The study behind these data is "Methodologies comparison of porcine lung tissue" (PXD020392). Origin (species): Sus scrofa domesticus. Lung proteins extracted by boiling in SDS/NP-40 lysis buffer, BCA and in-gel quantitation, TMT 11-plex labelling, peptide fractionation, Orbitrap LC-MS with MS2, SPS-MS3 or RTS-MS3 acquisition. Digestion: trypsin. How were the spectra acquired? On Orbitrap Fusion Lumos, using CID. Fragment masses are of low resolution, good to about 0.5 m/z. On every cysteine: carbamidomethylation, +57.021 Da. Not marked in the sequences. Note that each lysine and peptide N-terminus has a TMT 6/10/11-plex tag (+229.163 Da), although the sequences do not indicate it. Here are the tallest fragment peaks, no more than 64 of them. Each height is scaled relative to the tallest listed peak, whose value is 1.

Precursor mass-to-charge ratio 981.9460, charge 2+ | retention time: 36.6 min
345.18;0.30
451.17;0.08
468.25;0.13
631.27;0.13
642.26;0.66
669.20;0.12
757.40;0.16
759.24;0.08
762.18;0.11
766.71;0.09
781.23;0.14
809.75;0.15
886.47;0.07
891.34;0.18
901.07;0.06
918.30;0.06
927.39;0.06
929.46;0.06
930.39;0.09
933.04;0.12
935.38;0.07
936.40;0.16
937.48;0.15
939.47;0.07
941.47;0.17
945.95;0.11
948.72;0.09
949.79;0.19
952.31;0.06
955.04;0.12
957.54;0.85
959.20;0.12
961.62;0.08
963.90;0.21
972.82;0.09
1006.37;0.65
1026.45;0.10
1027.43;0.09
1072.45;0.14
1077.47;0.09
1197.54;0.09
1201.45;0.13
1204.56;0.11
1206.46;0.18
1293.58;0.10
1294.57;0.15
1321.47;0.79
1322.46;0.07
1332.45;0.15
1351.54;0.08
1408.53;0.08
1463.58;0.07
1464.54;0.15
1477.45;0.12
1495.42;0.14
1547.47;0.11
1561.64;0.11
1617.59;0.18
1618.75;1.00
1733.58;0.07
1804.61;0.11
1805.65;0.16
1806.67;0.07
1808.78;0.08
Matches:
1) DASQMEDAEDSSPPVR (prob. 99%)
Theoretical neutral mass: 1961.8839 Da
Precursor mass error: -3.3 ppm
Intensity explained: 61%
Cleavages seen: 11 of 15
Measured neutral mass: 1961.877 Da
Stretches of unproven order: S3-Q4, P13-R16
Ion assignments: 468.25 is y4; 642.26 is y6; 757.40 is y7; 886.47 is y8; 957.54 is y9; 1072.45 is y10; 1201.45 is y11; 1332.45 is y12; 1547.47 is y14; 1618.75 is y15; 809.75 is y15 2+; 345.18 is b1; 631.27 is b4; 762.18 is b5; 891.34 is b6; 1006.37 is b7; 1077.47 is b8; 1206.46 is b9; 1321.47 is b10; 1408.53 is b11; 1495.42 is b12; 451.17 is y4-NH3; 939.47 is y9-H2O; 1477.45 is b12-H2O; 972.82 is parent-H2O 2+; 1322.46 is b10 isotope